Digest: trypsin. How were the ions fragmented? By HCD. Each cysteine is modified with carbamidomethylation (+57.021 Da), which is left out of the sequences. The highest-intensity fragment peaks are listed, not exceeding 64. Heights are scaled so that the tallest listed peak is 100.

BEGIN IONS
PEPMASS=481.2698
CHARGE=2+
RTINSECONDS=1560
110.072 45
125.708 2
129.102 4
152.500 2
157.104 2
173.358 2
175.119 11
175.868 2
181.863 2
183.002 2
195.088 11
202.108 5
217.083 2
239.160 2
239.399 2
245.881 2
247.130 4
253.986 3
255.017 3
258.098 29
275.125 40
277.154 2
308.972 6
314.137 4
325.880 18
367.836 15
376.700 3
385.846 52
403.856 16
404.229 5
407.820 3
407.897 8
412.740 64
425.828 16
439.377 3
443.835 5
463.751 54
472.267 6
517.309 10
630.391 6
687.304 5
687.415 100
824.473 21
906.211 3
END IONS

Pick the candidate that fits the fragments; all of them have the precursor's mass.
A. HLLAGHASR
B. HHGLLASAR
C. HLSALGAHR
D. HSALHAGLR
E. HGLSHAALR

HHGLLASAR, listed as B.

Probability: 99%
Peak assignments: 687.42: y7, 412.74: y8 2+, 110.07: H immonium, 275.13: b2, 824.47: y8, 175.12: y1, 195.09: internal HG, 517.31: y5, 472.27: prec-H2O 2+, 630.39: y6, 404.23: y4, 247.13: a2, 314.14: b3-H2O